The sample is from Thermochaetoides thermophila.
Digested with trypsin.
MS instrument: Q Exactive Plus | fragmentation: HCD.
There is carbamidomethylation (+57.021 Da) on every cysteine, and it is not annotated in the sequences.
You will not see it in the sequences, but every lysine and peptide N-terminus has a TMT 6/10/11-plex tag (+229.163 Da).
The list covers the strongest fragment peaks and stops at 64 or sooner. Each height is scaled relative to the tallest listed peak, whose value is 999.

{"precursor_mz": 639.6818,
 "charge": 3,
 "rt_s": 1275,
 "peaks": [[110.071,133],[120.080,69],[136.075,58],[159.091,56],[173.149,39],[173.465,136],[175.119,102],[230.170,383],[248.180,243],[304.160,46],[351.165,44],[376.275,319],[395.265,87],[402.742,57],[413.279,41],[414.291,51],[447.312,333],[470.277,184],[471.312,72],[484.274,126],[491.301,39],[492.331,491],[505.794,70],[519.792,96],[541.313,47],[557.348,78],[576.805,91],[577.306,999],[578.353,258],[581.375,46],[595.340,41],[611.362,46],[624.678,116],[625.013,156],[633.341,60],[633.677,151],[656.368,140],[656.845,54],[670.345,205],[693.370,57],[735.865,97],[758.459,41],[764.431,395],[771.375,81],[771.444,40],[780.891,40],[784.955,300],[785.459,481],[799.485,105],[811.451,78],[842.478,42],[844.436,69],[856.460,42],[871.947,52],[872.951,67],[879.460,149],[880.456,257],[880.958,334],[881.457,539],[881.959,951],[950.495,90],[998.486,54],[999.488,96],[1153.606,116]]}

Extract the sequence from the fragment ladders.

The precursor m/z of 639.6818 at charge 3+ translates to a neutral mass of 1916.024 Da.

The y series is read from the C-terminus and starts from water plus a proton (19.018):
y1 376.275: +357.257 = K(+229.16)
y2 447.312: +71.037 = A
y3 578.353: +131.041 = M
y4 764.431: +186.078 = W
y5 879.460: +115.029 = D
y6 950.495: +71.035 = A
How far from the last y ion to MH+? 966.54 = a stretch that the mass alone does not identify

Sequence with mass gaps: <gap 966.54>ADWMAK.

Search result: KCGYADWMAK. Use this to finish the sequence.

- (+229.16)-K(+229.16)C(+57.02)GY: calculated 966.536, observed 966.54
The whole peptide comes to 1916.026 Da, against 1916.024 measured.

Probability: 99%
Peaks accounted for: 136.075 (Imm-Y) | 159.091 (Imm-W) | 230.170 (intact tag) | 376.275 (y1) | 402.742 (b3 2+) | 447.312 (y2) | 484.274 (b4 2+) | 519.792 (b5 2+) | 577.306 (b6 2+) | 578.353 (y3) | 633.677 (precursor-H2O 3+) | 670.345 (b7 2+) | 735.865 (b8 2+) | 764.431 (y4) | 879.460 (y5) | 950.495 (y6) | 1153.606 (b6)